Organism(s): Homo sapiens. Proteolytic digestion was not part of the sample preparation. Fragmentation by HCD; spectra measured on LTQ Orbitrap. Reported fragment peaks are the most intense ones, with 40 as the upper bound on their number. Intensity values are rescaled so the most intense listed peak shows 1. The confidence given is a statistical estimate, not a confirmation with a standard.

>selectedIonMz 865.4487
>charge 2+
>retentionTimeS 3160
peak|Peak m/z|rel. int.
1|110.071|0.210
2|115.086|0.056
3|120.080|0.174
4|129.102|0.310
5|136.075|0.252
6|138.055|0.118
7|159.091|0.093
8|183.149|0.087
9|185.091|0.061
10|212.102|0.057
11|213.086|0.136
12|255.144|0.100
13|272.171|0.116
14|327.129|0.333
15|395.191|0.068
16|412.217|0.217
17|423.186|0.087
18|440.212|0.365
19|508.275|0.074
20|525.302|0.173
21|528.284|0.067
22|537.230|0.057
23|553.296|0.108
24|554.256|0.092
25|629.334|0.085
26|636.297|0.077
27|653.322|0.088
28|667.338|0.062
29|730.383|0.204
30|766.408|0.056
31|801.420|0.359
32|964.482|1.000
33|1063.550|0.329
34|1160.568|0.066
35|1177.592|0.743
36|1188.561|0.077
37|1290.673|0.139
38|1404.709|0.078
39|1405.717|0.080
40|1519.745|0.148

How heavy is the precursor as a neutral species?
1728.883 Da, where the mass equals 2 times (m/z − 1.00728).

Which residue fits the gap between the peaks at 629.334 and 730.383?
A difference of 101.049 is observed; it matches threonine (T), residue mass 101.048.

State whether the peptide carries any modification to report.
No modifications to list.

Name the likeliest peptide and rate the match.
{"LPDNINVYATTAANPR": "99%"}

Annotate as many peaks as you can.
{"y2": 272.171, "y5": 528.284, "y6": 629.334, "y7": 730.383, "y8": 801.420, "y9": 964.482, "y10": 1063.550, "y11": 1177.592, "y12": 1290.673, "y13": 1404.709, "y14": 1519.745, "b4": 440.212, "b5": 553.296, "b6": 667.338, "b7": 766.408, "y2-NH3": 255.144, "y11-NH3": 1160.568, "b4-NH3": 423.186, "a2": 183.149, "a4": 412.217, "a5": 525.302, "internal PD-CO": 185.091, "internal NP": 212.102, "internal PD": 213.086, "internal PDN": 327.129, "internal PDNIN": 554.256, "internal PDNINV": 653.322, "imm(Y)": 136.075, "y13 M+1": 1405.717}

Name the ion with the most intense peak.
m/z 964.482 = y9; the last 9 residues (YATTAANPR), charge 1+.

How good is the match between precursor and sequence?
The calculated m/z equals 865.4470; accordingly, the error equals +1.9 ppm.

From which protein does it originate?
Legumain (LGMN, Q99538), residues 198 to 213.